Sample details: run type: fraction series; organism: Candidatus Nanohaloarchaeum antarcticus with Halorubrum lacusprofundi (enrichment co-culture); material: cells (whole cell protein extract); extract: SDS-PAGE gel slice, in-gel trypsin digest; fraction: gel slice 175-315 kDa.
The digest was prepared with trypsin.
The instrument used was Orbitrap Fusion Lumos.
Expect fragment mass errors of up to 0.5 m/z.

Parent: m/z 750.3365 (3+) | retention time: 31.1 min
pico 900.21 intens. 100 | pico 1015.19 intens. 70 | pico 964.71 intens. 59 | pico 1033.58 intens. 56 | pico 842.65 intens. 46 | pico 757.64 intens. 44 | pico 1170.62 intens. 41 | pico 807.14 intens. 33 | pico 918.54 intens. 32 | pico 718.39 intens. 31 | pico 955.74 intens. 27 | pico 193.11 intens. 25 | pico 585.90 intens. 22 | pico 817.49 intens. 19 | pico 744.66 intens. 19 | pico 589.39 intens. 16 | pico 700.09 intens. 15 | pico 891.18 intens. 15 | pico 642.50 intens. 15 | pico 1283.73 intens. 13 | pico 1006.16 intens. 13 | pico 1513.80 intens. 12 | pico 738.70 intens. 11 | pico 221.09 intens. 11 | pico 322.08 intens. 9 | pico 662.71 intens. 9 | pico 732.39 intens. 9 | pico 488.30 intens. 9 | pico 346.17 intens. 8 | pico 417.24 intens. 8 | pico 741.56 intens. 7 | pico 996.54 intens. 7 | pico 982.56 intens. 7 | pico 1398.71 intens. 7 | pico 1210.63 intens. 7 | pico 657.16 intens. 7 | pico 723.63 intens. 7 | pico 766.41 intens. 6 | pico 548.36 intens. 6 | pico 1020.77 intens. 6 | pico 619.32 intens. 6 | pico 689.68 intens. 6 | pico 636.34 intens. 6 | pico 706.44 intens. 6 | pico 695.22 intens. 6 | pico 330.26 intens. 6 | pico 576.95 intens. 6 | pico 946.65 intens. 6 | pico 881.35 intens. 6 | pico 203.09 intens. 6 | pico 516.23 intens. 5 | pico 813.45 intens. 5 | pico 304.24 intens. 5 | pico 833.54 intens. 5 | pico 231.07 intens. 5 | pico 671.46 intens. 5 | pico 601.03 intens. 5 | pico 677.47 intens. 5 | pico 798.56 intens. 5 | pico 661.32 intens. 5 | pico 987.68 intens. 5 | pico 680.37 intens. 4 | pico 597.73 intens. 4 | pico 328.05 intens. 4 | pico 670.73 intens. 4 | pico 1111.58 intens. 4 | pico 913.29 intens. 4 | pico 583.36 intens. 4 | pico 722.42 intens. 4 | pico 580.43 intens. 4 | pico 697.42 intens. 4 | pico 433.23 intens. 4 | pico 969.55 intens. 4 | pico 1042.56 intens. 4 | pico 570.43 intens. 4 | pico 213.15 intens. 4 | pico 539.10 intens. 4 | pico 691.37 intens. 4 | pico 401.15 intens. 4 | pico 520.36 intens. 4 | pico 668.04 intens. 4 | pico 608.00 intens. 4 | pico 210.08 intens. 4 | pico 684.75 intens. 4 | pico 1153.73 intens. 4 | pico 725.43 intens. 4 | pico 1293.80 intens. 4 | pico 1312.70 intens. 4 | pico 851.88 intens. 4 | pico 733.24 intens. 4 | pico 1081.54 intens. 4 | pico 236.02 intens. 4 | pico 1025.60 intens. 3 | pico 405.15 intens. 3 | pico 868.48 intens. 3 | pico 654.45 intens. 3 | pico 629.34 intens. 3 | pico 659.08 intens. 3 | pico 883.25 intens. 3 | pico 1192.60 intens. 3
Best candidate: GYTEDAVDDLHDTVETAQNR - 99%
Modifications: none | Precursor mass error: -0.1 ppm | Explained intensity: 71%
Fragment annotation: a2 193.11 | b2 221.09 | b3-H2O 304.24 | b3 322.08 | y3 417.24 | b4-H2O 433.23 | y4 488.30 | b5-H2O 548.36 | y10^2+ 585.90 | y5 589.39 | b6-H2O 619.32 | y11^2+ 642.50 | y12^2+ 700.09 | y6 718.39 | precursor-H2O^3+ 744.66 | y13^2+ 757.64 | b14^2+ 766.41 | y14^2+ 807.14 | y7 817.49 | y15^2+ 842.65 | y16-H2O^2+ 891.18 | y16^2+ 900.21 | y8 918.54 | y17-H2O^2+ 955.74 | y17^2+ 964.71 | y18-H2O^2+ 1006.16 | y18^2+ 1015.19 | y9 1033.58 | y10 1170.62 | y11 1283.73 | y12 1398.71 | y13 1513.80